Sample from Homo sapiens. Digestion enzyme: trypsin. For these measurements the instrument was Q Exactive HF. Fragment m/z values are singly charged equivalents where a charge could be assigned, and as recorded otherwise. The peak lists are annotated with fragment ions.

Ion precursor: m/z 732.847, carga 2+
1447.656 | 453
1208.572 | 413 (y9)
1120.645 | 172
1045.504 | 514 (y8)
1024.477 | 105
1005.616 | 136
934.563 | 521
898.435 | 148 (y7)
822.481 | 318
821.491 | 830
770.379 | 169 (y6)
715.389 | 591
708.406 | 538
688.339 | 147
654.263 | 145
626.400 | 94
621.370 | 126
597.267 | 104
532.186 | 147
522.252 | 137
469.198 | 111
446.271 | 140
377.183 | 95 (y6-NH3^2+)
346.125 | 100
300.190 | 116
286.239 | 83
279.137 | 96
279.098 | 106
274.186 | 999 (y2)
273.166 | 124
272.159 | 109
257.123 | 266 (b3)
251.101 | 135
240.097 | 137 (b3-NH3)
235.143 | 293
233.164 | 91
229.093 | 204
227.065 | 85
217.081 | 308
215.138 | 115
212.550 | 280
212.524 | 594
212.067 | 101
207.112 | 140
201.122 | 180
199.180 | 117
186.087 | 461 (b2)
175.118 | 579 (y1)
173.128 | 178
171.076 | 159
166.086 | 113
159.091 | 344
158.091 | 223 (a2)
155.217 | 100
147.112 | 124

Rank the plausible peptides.
NAAYFQFFSDVR [99%]

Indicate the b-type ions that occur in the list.
b2 and b3.

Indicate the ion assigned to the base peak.
At m/z 274.186: y2, corresponding to the last 2 residues (VR), charge 1+.

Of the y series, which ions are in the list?
y1, y2, y6, y7, y8 and y9.